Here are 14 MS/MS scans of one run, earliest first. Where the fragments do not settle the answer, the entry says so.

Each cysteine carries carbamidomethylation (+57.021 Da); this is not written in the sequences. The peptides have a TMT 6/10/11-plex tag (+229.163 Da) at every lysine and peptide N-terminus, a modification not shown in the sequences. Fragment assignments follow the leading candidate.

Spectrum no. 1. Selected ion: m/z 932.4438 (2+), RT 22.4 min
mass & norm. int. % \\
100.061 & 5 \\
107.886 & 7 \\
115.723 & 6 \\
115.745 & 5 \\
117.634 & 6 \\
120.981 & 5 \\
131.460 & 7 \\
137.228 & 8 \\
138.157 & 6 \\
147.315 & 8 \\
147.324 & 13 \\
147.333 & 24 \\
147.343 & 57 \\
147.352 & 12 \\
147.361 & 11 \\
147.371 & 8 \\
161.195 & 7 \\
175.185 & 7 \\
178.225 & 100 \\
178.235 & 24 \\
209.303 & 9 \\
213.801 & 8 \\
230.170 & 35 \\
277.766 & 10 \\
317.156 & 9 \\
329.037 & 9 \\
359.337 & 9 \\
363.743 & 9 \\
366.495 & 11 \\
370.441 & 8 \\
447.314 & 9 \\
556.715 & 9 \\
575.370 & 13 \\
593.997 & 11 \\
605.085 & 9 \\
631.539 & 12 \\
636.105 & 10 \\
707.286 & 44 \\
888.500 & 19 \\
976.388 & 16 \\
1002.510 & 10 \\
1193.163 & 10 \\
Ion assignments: whole tag = 230.170; y2 = 447.314; y4 = 575.370; b4 = 707.286; y7 = 888.500; b7 = 976.388
Top candidate: DCSDPGDPTN[+0.9840]GAAK
Conf.: low

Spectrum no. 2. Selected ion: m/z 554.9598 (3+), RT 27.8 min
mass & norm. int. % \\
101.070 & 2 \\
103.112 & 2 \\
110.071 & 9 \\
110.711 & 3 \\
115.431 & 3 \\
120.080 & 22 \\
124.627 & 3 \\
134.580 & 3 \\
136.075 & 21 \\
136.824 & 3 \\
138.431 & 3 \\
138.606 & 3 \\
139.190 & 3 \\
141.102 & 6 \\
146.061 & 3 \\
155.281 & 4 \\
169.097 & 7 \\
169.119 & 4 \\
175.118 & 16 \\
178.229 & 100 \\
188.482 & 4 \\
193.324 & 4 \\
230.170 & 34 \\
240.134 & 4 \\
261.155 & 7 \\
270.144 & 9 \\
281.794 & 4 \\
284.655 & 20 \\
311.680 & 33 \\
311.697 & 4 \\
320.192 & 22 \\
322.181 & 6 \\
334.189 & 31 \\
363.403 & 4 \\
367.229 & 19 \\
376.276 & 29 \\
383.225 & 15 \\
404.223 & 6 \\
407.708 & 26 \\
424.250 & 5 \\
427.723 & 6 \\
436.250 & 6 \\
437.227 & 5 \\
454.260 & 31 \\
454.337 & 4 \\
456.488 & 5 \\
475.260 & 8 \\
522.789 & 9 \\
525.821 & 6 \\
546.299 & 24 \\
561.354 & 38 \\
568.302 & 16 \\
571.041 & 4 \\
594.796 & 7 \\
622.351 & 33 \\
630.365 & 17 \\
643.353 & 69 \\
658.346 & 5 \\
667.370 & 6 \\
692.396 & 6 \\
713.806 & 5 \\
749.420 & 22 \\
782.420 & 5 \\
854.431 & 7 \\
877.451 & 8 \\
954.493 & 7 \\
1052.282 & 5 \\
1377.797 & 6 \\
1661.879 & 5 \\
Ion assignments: imm Q = 101.070; imm H = 110.071; imm F = 120.080; imm Y = 136.075; y1 = 175.118; whole tag = 230.170; int(PAA) = 240.134; b4++ = 311.680; y6++ = 322.181; b1 = 367.229; y3 = 404.223; b6-H2O++ = 427.723; b2-H2O = 436.250; b2 = 454.260; y4 = 475.260; y5 = 546.299; b4 = 622.351; y6 = 643.353; b6-H2O = 854.431; y8 = 877.451
Top candidate: HSPAYSFPAATQR at M+1
Conf.: very high
Elemental formula: C72[13C]4H113N20[15N]O21; Protein match: Leucine rich repeats and calponin homology domain containing 3 (Lrch3, D3ZWD1)

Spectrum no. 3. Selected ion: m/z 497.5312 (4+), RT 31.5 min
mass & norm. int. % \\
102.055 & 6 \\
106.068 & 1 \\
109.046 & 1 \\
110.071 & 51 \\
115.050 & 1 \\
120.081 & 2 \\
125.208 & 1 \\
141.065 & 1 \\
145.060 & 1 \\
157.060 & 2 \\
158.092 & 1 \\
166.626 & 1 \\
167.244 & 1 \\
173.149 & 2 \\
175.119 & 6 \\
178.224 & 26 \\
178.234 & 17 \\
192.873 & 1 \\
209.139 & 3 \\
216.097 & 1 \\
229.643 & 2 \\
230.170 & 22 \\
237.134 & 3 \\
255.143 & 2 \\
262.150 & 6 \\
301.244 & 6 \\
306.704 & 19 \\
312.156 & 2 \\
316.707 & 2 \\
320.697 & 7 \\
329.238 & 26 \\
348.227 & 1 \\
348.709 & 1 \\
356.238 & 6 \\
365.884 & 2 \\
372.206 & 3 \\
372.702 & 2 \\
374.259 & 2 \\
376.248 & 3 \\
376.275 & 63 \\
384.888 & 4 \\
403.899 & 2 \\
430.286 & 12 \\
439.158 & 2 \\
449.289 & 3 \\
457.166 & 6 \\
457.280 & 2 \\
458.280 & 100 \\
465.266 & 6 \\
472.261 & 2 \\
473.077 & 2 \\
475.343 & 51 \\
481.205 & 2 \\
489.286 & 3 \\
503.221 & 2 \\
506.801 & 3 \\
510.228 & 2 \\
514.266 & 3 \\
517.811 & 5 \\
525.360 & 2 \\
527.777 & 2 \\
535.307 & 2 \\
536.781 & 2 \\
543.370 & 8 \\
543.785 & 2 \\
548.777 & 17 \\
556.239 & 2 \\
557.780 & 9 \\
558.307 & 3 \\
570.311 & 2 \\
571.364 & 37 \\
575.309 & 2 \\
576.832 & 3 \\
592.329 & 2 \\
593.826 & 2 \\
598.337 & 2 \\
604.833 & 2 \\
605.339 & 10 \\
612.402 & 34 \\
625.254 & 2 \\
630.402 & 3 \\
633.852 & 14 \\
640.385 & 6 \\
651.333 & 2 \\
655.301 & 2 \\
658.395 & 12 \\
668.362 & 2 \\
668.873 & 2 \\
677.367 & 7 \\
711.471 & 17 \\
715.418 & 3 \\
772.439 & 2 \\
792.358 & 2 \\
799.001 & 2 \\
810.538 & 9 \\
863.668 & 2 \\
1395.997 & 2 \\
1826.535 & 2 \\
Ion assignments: imm E = 102.055; imm H = 110.071; whole tag = 230.170; y3++ = 306.704; y4++ = 356.238; y1 = 376.275; y6++ = 449.289; y2 = 475.343; y7++ = 506.801; y3 = 612.402; y4 = 711.471; y5 = 810.538
Top candidate: IELSGGGMDSVVHVK at M+1
Conf.: very high
Elemental formula: C81[13C]8H150N20[15N]2O26S; Protein match: Testis-expressed protein 101 (Tex101, Q924B5)

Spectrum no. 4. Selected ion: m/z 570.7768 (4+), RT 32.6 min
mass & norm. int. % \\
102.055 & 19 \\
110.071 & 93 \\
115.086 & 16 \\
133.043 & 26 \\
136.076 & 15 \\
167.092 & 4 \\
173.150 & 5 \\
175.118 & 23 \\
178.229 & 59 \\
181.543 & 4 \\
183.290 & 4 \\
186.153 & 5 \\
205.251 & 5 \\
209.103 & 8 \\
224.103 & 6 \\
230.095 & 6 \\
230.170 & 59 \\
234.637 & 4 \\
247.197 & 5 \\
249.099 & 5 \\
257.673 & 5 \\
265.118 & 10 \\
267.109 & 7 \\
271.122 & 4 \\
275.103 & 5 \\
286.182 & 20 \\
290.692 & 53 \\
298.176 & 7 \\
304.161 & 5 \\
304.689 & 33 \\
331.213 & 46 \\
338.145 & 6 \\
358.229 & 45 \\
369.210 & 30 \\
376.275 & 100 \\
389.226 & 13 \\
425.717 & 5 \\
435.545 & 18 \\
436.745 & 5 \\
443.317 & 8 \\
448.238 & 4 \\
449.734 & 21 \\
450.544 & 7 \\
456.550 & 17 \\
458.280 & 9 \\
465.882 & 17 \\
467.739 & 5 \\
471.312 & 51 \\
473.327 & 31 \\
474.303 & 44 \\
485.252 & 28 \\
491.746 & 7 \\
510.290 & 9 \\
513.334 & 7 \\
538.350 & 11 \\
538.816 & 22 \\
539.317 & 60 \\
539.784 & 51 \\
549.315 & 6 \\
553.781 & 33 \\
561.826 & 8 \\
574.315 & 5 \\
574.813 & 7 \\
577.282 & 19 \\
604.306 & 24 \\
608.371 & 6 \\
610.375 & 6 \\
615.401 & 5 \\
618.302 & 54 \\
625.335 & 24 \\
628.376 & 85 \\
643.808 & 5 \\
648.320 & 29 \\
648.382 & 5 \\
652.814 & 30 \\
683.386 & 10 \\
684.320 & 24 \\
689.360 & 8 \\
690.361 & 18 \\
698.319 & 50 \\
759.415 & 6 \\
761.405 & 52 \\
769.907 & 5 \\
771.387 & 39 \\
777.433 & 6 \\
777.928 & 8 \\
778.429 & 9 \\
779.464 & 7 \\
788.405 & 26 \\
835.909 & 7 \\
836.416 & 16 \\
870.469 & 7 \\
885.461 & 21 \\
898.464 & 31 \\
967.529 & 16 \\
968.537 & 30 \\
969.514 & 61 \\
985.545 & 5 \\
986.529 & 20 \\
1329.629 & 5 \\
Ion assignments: imm E = 102.055; imm H = 110.071; imm C(cam) = 133.043; y1 = 175.118; whole tag = 230.170; y5++ = 286.182; int(PSL) = 298.176; int(AHE) = 338.145; b1 = 448.238; b5++ = 449.734; b9+++ = 465.882; y4 = 474.303; b6++ = 485.252; b7++ = 553.781; b2 = 577.282; b8++ = 618.302; y6 = 628.376; b3 = 648.320; b9++ = 698.319; b4 = 761.405; y7-NH3 = 771.387; y7 = 788.405; a5 = 870.469; y8 = 885.461; b5 = 898.464
Top candidate: W[+31.9898]EALHAHECPCGPSLVR
Conf.: high
Elemental formula: C95[13C]4H151N28[15N]O29S2; Protein match: Holocytochrome c-type synthase (Hccs, D3ZL85)

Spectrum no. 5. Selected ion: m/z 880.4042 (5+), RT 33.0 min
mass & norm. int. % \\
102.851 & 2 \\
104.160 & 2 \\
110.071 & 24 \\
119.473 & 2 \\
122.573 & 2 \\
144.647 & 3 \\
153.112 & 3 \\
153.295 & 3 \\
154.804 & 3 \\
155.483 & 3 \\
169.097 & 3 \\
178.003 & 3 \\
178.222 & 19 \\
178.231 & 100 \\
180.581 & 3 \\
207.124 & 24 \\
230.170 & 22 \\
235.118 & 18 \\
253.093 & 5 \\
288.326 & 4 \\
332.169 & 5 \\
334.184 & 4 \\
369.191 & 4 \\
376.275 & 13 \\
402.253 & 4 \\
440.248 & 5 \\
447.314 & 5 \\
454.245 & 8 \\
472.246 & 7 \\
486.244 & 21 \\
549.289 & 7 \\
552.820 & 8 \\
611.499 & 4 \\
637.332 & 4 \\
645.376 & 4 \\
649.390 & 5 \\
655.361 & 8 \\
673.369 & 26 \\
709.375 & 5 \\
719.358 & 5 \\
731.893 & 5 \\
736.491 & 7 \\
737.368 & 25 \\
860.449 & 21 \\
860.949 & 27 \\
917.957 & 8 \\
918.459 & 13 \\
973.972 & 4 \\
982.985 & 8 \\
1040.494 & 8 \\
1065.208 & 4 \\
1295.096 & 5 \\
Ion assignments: imm H = 110.071; whole tag = 230.170; int(PHV) = 334.184; y1 = 376.275; b2 = 402.253; y2 = 447.314; b7++ = 486.244; b3 = 549.289; y8++ = 552.820; y4 = 649.390; b5-CH4SO = 673.369; a5 = 709.375; b5-H2O = 719.358; y12++ = 731.893; b5 = 737.368; y15++ = 860.449; y15++ M+1 = 860.949; y16++ = 917.957; y16++ M+1 = 918.459; y17-NH3++ = 973.972
Top candidate: TAM[+15.9949]STPHVAEPAENEHDEQDEN[+0.9840]GAEASAELRADAMAK
Conf.: high
Elemental formula: C174[13C]8H287N49[15N]2O71S2; Protein match: Moesin (Msn, O35763)

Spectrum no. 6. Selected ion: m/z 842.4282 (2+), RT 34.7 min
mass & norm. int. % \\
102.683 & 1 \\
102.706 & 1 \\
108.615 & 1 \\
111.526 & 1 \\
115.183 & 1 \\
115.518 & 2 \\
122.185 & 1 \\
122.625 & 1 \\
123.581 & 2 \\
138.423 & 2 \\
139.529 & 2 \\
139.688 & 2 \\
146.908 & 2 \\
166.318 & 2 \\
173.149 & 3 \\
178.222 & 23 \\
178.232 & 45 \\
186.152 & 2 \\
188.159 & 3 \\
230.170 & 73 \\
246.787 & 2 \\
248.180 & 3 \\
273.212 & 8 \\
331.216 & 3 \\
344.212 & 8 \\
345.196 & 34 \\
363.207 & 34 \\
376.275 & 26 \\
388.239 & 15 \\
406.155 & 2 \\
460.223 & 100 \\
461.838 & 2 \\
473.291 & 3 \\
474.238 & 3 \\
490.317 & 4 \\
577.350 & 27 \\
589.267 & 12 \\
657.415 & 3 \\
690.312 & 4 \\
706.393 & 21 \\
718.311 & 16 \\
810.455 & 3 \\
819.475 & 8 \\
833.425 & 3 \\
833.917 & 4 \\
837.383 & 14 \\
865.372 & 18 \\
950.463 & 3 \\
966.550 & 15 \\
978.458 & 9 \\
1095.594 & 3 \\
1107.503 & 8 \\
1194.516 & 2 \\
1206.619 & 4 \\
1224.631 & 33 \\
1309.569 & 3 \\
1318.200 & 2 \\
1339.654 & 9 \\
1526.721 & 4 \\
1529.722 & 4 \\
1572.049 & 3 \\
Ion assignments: whole tag = 230.170; b1 = 345.196; y1 = 376.275; b2 = 460.223; y2-NH3 = 473.291; y2 = 490.317; y3 = 577.350; b3 = 589.267; a4 = 690.312; y4 = 706.393; b4 = 718.311; y5 = 819.475; parent-H2O++ = 833.425; parent-NH3++ = 833.917; a5 = 837.383; b5 = 865.372; a6 = 950.463; y6 = 966.550; b6 = 978.458; y7 = 1095.594; b7 = 1107.503; y8-H2O = 1206.619; y8 = 1224.631; y9 = 1339.654
Top candidate: DN[+0.9840]EEFIESNK
Conf.: very high
Elemental formula: C67[13C]8H116N14[15N]2O27

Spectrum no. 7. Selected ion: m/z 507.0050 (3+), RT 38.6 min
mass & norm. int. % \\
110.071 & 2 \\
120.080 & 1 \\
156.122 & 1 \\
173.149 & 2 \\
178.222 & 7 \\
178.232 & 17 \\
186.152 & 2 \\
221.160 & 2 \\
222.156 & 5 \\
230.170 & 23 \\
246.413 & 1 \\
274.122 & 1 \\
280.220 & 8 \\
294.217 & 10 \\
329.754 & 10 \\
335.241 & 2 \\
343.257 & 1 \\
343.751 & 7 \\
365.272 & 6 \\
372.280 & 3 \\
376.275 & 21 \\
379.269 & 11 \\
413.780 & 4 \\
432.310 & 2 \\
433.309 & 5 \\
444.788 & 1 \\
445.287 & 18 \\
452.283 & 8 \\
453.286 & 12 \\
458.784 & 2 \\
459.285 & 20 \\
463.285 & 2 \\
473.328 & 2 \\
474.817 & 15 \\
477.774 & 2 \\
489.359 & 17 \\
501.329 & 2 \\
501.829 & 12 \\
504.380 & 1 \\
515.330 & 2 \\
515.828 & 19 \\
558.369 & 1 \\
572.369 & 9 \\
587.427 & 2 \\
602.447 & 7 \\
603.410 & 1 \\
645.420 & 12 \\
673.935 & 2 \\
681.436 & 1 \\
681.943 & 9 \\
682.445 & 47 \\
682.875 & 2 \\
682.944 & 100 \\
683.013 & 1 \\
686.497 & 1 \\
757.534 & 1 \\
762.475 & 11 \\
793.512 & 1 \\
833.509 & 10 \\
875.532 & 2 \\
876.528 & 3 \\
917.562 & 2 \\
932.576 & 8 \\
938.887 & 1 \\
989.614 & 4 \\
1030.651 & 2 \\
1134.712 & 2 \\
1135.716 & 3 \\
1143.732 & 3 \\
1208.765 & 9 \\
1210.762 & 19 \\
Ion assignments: whole tag = 230.170; b1++ = 294.217; b2-NH3++ = 335.241; b2++ = 343.751; y1 = 376.275; b3++ = 379.269; b4++ = 459.285; y2 = 489.359; parent-NH3+++ = 501.329; b5++ = 515.828; b6++ = 572.369; b1 = 587.427; y3 = 602.447; b2 = 686.497; b3 = 757.534; y4 = 762.475; y5 = 833.509; b4 = 917.562; y6 = 932.576; b5 = 1030.651; b6 = 1143.732
Top candidate: KVACLIK
Conf.: very high
Elemental formula: C61[13C]12H130N13[15N]3O15S; Protein match: Fatty acid-binding protein 9 (Fabp9, P55054)

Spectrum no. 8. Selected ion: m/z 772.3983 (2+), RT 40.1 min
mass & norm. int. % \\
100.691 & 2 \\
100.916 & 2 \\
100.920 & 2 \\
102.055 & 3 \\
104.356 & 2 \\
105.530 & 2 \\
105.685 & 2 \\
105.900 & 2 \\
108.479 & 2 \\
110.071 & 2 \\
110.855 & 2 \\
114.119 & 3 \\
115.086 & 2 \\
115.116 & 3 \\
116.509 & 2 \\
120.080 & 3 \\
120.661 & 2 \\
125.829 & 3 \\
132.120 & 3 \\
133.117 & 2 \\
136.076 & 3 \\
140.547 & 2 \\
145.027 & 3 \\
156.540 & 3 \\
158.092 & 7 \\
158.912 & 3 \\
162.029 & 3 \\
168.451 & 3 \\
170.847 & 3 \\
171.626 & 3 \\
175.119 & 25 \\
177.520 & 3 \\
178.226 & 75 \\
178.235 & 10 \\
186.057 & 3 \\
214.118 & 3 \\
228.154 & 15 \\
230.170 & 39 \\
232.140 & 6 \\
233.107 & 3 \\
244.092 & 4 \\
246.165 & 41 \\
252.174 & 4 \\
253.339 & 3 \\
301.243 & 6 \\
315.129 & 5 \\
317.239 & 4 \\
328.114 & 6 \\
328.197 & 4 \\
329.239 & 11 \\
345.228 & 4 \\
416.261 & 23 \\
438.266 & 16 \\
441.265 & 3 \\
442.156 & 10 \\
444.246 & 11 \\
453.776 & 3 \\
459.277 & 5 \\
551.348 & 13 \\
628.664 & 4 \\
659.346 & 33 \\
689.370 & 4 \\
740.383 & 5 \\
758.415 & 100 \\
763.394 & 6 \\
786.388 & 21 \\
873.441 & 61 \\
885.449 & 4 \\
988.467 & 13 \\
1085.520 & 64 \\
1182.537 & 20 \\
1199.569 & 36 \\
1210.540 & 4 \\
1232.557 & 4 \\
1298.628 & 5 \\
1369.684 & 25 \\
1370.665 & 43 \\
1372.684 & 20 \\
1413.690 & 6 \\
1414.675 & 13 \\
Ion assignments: -
Top candidate: not identified

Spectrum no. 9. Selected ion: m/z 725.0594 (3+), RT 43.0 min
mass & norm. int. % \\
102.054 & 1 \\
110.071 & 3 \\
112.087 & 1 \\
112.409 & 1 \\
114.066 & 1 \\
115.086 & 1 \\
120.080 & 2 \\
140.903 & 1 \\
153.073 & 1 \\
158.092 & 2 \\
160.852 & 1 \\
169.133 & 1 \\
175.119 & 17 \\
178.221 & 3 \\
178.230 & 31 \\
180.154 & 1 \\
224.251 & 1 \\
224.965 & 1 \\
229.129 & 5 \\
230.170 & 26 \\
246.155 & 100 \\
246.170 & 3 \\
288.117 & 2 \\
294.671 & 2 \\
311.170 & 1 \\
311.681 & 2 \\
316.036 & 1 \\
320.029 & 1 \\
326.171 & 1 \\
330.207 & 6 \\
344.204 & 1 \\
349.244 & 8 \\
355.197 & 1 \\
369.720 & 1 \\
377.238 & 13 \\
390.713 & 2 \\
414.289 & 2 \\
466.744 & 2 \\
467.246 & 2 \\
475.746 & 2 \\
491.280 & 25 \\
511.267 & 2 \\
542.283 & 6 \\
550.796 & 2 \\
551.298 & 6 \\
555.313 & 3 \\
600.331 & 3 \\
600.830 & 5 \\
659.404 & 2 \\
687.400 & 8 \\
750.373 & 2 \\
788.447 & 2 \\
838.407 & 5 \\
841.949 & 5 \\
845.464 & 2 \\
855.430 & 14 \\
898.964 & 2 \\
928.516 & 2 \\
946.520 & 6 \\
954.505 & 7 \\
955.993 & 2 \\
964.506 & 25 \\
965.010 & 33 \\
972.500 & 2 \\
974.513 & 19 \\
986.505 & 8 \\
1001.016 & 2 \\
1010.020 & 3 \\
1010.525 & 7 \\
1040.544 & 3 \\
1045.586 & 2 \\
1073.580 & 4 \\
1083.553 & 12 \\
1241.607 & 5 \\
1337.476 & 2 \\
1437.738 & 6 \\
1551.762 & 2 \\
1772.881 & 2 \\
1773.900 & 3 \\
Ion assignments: imm E = 102.054; imm R-NH3 = 112.087; imm F = 120.080; y1-NH3 = 158.092; y1 = 175.119; y2-NH3 = 229.129; whole tag = 230.170; y2 = 246.155; int(TGE) = 288.117; int(NPV) = 311.170; int(EVP) = 326.171; a1 = 349.244; int(PVTG) = 355.197; b1 = 377.238; b2 = 491.280; y9-NH3++ = 542.283; y9++ = 550.796; y10++ = 600.331; a4 = 659.404; b4 = 687.400; y6 = 750.373; b5 = 788.447; y15++ = 841.949; b6 = 845.464; y16++ = 898.964; a7 = 946.520; b15-NH3++ = 955.993; b15++ = 964.506; b15++ M+1 = 965.010; b7 = 974.513; y8-NH3 = 986.505; a8 = 1045.586; b8 = 1073.580; y9-NH3 = 1083.553
Top candidate: FNPVTGEVPPRYP[+15.9949]LDAR
Conf.: moderate

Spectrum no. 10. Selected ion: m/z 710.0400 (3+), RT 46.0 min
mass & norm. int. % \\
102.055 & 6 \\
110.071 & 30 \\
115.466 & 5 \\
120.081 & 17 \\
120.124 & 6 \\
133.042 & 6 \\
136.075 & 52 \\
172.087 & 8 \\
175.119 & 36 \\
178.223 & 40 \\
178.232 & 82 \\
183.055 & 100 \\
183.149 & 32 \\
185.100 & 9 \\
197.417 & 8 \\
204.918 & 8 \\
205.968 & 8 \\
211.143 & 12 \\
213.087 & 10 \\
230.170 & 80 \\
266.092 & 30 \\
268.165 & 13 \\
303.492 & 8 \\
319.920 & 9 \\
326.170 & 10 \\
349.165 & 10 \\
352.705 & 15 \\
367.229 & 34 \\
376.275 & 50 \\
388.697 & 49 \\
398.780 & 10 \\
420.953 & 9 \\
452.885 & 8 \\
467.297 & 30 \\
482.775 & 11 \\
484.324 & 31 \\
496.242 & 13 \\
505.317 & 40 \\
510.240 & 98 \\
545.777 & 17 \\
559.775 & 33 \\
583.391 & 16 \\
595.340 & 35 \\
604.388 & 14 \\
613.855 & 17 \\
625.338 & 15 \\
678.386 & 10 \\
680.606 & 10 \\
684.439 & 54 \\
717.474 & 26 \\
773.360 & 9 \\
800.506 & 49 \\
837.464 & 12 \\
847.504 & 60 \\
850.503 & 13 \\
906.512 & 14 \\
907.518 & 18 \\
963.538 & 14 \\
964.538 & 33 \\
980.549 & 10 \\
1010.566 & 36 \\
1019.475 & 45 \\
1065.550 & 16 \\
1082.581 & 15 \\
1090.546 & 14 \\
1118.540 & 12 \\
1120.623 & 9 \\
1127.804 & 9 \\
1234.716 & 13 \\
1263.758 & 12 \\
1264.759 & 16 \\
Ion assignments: imm E = 102.055; imm Y = 136.075; y1 = 175.119; whole tag = 230.170; b4++ = 388.697; y4-NH3 = 467.297; y4 = 484.324; b6++ = 510.240; b7++ = 559.775; y5 = 583.391; y6 = 684.439; b10++ = 773.360; y7 = 847.504; y8 = 1010.566; b6 = 1019.475; a7 = 1090.546; b7 = 1118.540
Top candidate: RGW[+31.9898]DENVYYTVPLVR
Conf.: high
Elemental formula: C94[13C]4H147N24[15N]O28; Protein match: Nipsnap homolog 1 (Nipsnap1, A0A8I6ALY8)

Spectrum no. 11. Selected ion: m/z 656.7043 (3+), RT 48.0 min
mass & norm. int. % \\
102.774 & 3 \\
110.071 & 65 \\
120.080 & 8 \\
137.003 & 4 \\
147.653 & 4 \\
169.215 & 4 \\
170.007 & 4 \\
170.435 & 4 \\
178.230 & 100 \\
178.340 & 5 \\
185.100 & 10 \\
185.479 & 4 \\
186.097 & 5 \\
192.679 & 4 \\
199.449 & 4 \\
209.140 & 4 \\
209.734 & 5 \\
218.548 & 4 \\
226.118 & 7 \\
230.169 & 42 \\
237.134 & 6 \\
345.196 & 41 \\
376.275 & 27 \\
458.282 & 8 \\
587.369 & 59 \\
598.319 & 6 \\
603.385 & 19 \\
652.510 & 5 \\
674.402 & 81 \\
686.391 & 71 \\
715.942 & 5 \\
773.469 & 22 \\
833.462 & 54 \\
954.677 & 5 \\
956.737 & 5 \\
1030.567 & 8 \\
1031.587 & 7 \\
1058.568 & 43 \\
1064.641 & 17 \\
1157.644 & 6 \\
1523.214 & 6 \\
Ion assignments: imm H = 110.071; imm F = 120.080; int(HV-CO) = 209.140; int(PQ) = 226.118; whole tag = 230.169; int(HV) = 237.134; b1 = 345.196; y1 = 376.275; b2 = 458.282; y3 = 587.369; b8++ = 598.319; y4 = 674.402; b4 = 686.391; y5 = 773.469; b5 = 833.462; b7 = 1058.568
Top candidate: N[+0.9840]ILDFPQHVSPNK
Conf.: very high
Elemental formula: C84[13C]8H144N20[15N]2O25; Protein match: Thimet oligopeptidase (Thop1, P24155)

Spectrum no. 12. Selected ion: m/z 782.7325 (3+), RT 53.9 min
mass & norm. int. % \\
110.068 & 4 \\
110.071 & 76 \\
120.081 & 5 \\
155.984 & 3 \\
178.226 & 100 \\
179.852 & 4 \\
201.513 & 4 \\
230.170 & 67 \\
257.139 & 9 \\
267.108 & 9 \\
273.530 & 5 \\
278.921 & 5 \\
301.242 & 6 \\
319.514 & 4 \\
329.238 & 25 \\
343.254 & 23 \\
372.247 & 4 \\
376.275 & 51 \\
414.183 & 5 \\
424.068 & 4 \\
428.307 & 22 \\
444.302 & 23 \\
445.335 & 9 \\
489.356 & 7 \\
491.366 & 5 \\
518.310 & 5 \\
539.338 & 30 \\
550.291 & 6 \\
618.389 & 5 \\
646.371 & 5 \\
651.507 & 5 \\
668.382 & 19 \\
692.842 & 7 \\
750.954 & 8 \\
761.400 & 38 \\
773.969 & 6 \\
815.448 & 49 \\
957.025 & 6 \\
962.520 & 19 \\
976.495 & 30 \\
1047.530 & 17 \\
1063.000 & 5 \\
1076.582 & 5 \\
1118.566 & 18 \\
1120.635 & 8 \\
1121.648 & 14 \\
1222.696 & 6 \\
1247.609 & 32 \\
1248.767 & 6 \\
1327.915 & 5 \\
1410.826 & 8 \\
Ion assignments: imm H = 110.071; imm F = 120.081; whole tag = 230.170; int(EH) = 267.108; a1 = 301.242; b1 = 329.238; y1 = 376.275; b2 = 428.307; y2 = 539.338; y6++ = 550.291; b3 = 646.371; y3 = 668.382; b10++ = 692.842; b4 = 761.400; y4 = 815.448; y5 = 962.520; b6 = 976.495; b7 = 1047.530; b8 = 1118.566; b9 = 1247.609
Top candidate: VVW[+31.9898]DSQAAEHFFEYK
Conf.: high
Elemental formula: C104[13C]8H158N22[15N]2O31; Protein match: Chitinase domain-containing protein 1 (Chid1, A0JPQ9)

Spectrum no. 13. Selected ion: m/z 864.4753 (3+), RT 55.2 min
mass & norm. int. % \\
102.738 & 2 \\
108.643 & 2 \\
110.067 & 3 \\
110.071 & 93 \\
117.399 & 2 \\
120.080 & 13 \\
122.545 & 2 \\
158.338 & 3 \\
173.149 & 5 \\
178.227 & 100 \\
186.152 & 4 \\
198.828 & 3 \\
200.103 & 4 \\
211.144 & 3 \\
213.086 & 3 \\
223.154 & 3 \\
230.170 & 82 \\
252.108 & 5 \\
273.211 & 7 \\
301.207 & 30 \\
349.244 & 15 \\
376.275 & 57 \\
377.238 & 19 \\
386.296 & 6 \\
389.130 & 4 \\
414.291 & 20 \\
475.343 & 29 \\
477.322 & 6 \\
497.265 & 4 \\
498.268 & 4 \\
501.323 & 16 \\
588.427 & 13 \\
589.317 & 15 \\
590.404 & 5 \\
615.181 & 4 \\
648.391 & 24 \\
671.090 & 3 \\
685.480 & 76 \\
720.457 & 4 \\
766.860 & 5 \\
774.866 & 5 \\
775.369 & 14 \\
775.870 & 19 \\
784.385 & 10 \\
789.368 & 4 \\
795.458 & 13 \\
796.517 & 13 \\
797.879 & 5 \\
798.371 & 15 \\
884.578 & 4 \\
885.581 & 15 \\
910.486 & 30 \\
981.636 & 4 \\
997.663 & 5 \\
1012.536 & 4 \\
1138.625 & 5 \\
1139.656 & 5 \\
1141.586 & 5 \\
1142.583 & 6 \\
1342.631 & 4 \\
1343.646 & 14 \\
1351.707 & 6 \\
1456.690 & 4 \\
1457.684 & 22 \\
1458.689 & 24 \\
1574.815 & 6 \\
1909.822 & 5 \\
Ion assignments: imm H = 110.071; imm F = 120.080; int(AQ) = 200.103; int(PL) = 211.144; whole tag = 230.170; int(NH) = 252.108; a1 = 273.211; b1 = 301.207; y1 = 376.275; a2 = 386.296; b2 = 414.291; y2 = 475.343; b3 = 501.323; y3 = 588.427; b4 = 648.391; y4 = 685.480; b5 = 795.458; y5-NH3 = 796.517; y6 = 884.578; y6 M+1 = 885.581; b6 = 910.486; y7 = 997.663; b10 = 1342.631; b10 M+1 = 1343.646; b11 = 1456.690; b11 M+1 = 1457.684; b11 M+2 = 1458.689
Top candidate: AISFFDTESDNHLAQPLVK at M+1
Conf.: high
Elemental formula: C112[13C]8H186N26[15N]2O35; Protein match: Probable ATP-dependent RNA helicase DDX4 (Ddx4, Q64060)

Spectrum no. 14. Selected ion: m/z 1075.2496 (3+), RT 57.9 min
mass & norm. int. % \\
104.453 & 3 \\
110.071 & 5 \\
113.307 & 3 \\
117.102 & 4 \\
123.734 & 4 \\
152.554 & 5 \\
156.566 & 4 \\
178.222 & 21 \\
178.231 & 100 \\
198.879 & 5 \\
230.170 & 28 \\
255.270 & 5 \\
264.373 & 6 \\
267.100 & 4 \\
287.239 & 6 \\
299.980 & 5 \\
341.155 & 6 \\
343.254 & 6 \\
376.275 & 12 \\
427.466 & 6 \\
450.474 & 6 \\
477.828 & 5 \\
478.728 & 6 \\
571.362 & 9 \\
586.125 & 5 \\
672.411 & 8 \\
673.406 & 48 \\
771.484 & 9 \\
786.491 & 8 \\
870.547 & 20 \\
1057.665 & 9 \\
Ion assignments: imm H = 110.071; whole tag = 230.170; y1 = 376.275; b3 = 571.362; b4 = 672.411; y4 = 673.406; b5 = 771.484; y5 = 786.491; b6 = 870.547
Top candidate: VIETVVISETGESPECVGAHLLPAEK at M+1
Conf.: high
Elemental formula: C136[13C]8H238N32[15N]2O46S; Protein match: A-kinase anchor protein 12 (Akap12, Q5QD51)

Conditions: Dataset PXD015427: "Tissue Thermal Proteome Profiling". The biological material was derived from Rattus norvegicus. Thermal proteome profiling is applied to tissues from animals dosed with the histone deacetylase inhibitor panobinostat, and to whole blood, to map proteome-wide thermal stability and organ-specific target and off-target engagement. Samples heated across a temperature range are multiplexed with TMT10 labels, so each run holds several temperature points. The protease here was trypsin. Instrument: Q Exactive, HCD.